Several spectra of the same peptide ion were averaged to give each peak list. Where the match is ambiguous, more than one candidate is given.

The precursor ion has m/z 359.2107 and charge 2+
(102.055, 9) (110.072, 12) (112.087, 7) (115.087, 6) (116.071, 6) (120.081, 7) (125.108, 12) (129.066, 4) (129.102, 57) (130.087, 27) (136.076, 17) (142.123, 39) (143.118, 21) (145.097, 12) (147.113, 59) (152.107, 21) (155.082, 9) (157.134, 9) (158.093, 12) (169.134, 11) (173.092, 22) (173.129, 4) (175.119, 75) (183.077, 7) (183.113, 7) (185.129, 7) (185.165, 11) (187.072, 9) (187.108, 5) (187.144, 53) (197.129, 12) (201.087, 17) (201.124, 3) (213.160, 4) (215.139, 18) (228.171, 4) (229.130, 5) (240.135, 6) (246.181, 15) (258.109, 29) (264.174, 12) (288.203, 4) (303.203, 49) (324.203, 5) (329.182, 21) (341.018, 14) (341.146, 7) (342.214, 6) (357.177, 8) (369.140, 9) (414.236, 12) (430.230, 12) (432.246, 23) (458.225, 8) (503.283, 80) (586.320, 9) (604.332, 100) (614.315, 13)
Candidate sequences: {"LTAEGVK": "confident, 98%"}
Monoisotopic mass: 716.4069 Da
Bond coverage: 6 of 6
Protein: Transketolase 1 (tktA, P27302)
Residues: 571-577
Fragment assignments:
mz,ion
102.055,immonium E
129.102,y1-H2O
130.087,y1-NH3
145.097,internal TA-CO
147.113,y1
155.082,internal TA-H2O
173.092,internal TA
183.077,internal AE-H2O
187.072,internal EG
187.144,a2
197.129,b2-H2O
201.087,internal AE
215.139,b2
228.171,y2-H2O
246.181,y2
258.109,internal AEG
303.203,y3
357.177,internal AEGV
414.236,y4-H2O
432.246,y4
503.283,y5
586.320,y6-H2O
604.332,y6

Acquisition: The sample under study is from Escherichia coli. Fragmentation was done with HCD.